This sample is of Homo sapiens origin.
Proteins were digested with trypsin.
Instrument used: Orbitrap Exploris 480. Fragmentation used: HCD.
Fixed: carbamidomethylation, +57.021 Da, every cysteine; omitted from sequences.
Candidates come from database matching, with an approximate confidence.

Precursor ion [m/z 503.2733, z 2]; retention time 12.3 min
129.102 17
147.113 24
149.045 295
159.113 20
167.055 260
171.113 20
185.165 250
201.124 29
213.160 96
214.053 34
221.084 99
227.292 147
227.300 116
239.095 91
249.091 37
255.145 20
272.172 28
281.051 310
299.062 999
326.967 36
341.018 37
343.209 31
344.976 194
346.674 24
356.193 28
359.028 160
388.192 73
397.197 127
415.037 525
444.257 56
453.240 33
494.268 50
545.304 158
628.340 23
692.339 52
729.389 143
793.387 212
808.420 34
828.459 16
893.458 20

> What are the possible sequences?
  LVTM(+15.99)TTAPR	very strong

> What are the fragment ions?
185.165 a2
213.160 b2
255.145 y2-NH3
272.172 y2
343.209 y3
346.674 y6²⁺
388.192 y7-H2O²⁺
397.197 y7²⁺
444.257 y4
494.268 p-H2O²⁺
545.304 y5
628.340 y6-CH4SO
692.339 y6
729.389 y7-CH4SO
793.387 y7
828.459 y8-CH4SO

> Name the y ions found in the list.
y2, y3, y4, y5, y6 and y7.

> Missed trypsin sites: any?
Missed cleavages: none.